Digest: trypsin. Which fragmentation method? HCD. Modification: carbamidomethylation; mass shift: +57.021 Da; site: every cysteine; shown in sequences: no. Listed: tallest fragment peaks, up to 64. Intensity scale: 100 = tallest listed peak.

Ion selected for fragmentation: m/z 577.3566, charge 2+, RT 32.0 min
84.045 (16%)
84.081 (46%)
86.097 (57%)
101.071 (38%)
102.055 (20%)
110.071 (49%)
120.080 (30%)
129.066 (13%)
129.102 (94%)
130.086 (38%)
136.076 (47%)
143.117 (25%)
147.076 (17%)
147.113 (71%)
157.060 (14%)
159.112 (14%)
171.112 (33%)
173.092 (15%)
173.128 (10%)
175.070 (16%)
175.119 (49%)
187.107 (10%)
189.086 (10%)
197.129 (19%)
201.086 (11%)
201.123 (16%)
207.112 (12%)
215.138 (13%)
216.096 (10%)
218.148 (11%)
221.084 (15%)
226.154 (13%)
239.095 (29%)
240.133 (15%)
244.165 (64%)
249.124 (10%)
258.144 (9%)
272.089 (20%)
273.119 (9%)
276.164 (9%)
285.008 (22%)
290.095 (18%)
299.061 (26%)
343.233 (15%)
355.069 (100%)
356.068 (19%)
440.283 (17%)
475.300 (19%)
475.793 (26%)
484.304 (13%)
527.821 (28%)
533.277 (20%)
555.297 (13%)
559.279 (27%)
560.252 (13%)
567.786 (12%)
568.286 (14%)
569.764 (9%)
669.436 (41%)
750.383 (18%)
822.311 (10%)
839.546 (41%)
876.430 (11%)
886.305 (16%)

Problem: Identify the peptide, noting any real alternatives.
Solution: VSQGLGLRPVK, 99%

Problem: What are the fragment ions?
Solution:
mz,ion
129.102,y1-H2O
147.113,y1
86.097,Imm-L/I
84.081,Imm-K-NH3
839.546,y8
669.436,y6
130.086,y1-NH3
101.071,Imm-Q
527.821,y10(2+)
475.793,y9-NH3(2+)
84.045,Imm-Q-NH3
343.233,y3
159.112,a2
484.304,y9(2+)
187.107,b2
273.119,internal-SQG

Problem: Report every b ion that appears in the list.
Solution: b2.

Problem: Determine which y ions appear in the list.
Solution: y1, y3, y6, y8, y9 and y10.

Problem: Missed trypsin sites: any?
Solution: Zero.